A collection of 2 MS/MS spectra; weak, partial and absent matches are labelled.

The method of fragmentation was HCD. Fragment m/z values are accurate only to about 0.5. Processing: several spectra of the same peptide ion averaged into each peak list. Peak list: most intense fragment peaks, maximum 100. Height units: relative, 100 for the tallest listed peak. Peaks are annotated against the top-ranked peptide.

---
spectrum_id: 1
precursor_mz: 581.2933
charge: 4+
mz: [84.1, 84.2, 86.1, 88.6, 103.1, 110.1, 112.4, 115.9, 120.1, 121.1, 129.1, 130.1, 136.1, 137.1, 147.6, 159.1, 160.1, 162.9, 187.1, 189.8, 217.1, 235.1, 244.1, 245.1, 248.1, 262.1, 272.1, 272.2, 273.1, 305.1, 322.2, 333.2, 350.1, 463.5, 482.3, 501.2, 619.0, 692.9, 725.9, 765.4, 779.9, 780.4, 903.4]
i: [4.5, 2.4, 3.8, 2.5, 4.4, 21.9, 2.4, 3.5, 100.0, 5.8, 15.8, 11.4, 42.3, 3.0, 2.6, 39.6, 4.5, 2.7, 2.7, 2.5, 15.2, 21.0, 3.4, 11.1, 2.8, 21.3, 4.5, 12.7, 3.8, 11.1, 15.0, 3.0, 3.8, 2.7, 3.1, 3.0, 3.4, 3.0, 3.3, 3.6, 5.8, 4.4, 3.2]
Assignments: 272.2 [y2 +PR]; 501.2 [y4 +TK]; 262.1 [b2 +FN]; 244.1 [b2-H2O]; 245.1 [b2-NH3]; 110.1 [H immonium]; 120.1 [F immonium]; 136.1 [Y immonium]; 159.1 [W immonium]
Peptide matches:
1. FNWYVDGVEVHNAK(hex)TKPR: 75%
2. FNWYVDGVEVHNAKTK(hex)PR: 15%
Positional isomers that this scan does not fully resolve.

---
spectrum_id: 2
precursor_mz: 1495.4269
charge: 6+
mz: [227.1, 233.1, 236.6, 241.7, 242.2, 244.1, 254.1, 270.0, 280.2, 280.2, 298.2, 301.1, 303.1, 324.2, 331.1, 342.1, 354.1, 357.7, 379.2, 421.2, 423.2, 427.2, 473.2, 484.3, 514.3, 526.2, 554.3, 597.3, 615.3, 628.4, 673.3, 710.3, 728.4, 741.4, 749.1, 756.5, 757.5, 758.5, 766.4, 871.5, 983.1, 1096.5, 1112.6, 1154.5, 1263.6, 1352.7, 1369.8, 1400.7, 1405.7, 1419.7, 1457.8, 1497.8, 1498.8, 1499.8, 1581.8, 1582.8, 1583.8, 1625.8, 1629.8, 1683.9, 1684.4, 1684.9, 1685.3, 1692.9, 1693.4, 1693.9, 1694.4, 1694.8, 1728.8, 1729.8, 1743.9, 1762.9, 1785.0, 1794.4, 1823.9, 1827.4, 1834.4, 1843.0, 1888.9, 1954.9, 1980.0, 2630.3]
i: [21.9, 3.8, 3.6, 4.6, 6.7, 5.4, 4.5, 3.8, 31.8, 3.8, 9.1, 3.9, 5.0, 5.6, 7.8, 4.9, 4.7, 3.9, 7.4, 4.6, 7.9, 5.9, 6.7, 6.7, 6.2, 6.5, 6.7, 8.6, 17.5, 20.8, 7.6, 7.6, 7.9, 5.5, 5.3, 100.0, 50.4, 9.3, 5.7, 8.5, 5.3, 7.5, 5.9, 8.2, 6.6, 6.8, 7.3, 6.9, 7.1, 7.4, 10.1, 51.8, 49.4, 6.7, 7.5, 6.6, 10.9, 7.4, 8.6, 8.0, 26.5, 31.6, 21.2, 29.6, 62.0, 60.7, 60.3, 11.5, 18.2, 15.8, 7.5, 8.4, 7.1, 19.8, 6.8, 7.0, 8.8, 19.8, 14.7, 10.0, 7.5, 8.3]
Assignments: 244.1 [y2 +PK]; 236.6 [y4^2 +VE]; 628.4 [y5 +R]; 756.5 [y6 +K]; 871.5 [y7 +D]; 1497.8 [y13]; 1625.8 [y14 +K]; 1762.9 [y15 +H]; 1263.6 [y21^2]; 1693.4 [y30^2]; 1581.8 [b16]; 1728.8 [b17 +F]; 1954.9 [b19 +PE]; 1369.8 [b26^2]; 227.1 [y2-NH3]; 473.2 [b6-H2O]; 615.3 [b8-H2O]; 728.4 [b9-H2O]; 757.5 [y6 13C]; 1498.8 [y13 13C]; 1582.8 [b16 13C]; 1729.8 [b17 13C]
Peptide matches:
1. STSGGTAALGC(cam)LVKDYFPEPVTVSWNSGALTSGVHTFPAVLQSSGLYSLSSVVTVPSSSLGTQTYIC(cam)NVNHKPSNTKVDKRVEPK: 60%
2. something else: 40%